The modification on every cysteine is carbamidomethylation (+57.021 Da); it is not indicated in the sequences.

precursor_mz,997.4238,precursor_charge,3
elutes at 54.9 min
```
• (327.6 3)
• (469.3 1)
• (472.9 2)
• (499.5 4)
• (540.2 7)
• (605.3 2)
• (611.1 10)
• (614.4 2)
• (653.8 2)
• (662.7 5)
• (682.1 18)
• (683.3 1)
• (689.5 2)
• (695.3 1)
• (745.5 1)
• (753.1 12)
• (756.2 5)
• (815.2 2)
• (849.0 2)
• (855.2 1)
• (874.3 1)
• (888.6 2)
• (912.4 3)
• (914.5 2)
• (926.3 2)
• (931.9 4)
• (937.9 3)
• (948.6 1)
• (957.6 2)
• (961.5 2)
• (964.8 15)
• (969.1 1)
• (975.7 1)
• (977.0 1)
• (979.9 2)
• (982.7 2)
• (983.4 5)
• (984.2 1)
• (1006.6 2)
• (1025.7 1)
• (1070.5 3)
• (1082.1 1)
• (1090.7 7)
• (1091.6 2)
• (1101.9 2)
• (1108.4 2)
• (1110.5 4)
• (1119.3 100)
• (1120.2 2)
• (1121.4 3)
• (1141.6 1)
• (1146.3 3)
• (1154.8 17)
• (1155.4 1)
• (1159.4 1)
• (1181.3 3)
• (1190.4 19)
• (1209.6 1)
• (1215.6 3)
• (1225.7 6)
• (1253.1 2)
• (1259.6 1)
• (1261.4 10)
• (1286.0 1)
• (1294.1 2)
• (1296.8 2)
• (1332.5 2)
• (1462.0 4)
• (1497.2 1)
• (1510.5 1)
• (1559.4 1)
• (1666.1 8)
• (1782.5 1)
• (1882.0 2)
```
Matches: {"[Acetyl]-AAAAAAAAAAGDSDS[Phospho]WDADTFSMEDPVRK": "60%", "[Acetyl]-AAAAAAAAAAGDS[Phospho]DSWDADTFSMEDPVRK": "35%"}
The site of the modification is ambiguous.
Identified fragments, taking the likeliest candidate: 540.2 = b_7, 605.3 = y_10++, 611.1 = b_8, 662.7 = y_11++, 682.1 = b_9, 753.1 = b_10, 849.0 = y_14++, 888.6 = y_25+++, 912.4 = y_26+++, 964.8 = precursor-H3PO4+++, 1070.5 = y_19-H3PO4++, 1090.7 = y_18++, 1110.5 = y_19-H2O++, 1119.3 = y_19++, 1154.8 = y_20++, 1181.3 = y_21-H2O++, 1190.4 = y_21++, 1225.7 = y_22++, 1261.4 = y_23++, 1296.8 = y_24++, 1332.5 = y_25++

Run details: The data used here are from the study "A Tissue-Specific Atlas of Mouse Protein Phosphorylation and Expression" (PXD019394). The biological material was derived from Mus musculus. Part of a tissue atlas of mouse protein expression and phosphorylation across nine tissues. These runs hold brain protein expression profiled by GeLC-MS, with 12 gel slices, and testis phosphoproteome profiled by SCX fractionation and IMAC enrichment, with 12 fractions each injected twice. Conditions of this sample: run type: fraction series; material: testis; extract: phosphopeptides, SCX-IMAC enrichment; fraction: 4. Digestion protease: trypsin. The peptide ions were fragmented by CID; the mass spectrometer was LTQ Orbitrap. Fragments were measured at unit resolution, so match them within 0.5 m/z.